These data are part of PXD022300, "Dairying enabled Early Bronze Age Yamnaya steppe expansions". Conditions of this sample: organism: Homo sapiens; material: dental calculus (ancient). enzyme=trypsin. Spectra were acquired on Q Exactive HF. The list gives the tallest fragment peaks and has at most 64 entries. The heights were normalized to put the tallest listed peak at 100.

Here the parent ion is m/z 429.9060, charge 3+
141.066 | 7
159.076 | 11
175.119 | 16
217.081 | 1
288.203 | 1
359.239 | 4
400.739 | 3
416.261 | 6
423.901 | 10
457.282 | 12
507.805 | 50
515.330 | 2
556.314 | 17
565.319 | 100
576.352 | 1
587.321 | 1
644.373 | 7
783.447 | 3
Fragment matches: 175.119 -> y1, 288.203 -> y2, 416.261 -> y3, 515.330 -> y4, 644.373 -> y5, 400.739 -> y6^2, 457.282 -> y7^2, 507.805 -> y8^2, 565.319 -> y9^2, 159.076 -> b2, 783.447 -> y6-NH3, 556.314 -> y9-H2O^2, 141.066 -> b2-H2O, 423.901 -> parent-H2O^3, 217.081 -> TD internal
Assignment: GTDTLREVQLR
Match confidence: very strong
Close rivals: nothing close
Formula: C53H94N18O19
Monoisotopic mass: 1286.6943 Da
Error: +1.5 ppm
Order not shown by the fragments: G1-T2